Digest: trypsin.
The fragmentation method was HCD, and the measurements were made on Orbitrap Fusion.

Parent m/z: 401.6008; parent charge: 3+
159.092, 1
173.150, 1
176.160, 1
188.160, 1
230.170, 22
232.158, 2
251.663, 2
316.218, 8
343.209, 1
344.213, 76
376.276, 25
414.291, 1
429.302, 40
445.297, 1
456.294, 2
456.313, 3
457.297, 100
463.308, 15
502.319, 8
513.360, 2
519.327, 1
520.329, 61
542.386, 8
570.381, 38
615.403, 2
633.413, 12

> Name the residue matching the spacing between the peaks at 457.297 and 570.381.
The difference is 113.084, which corresponds to leucine or isoleucine (L/I), residue mass 113.084.

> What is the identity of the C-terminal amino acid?
That is lysine (K).

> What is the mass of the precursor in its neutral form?
The calculation (m/z − 1.00728) × 3 returns 1201.781 Da.

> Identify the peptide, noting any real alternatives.
[TMT6plex]-NLLIGSK[TMT6plex], 99%

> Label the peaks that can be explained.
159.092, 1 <?>
173.150, 1 <?>
176.160, 1 <?>
188.160, 1 <?>
230.170, 22 <tag ion>
232.158, 2 <y2^2+>
251.663, 2 <y3-18^2+>
316.218, 8 <a1>
343.209, 1 <?>
344.213, 76 <b1>
376.276, 25 <y1>
414.291, 1 <?>
429.302, 40 <a2>
445.297, 1 <y2-18>
456.294, 2 <?>
456.313, 3 <?>
457.297, 100 <b2>
463.308, 15 <y2>
502.319, 8 <y3-18>
513.360, 2 <?>
519.327, 1 <?>
520.329, 61 <y3>
542.386, 8 <a3>
570.381, 38 <b3>
615.403, 2 <y4-18>
633.413, 12 <y4>

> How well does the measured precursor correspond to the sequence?
The computed m/z is 401.6006; the error is therefore +0.5 ppm.

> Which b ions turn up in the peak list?
b1, b2 and b3.

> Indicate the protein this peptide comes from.
Large ribosomal subunit protein eL28 (RpL28, Q9VZS5), residues 99 to 105 (other genes whose proteins hold it: 1).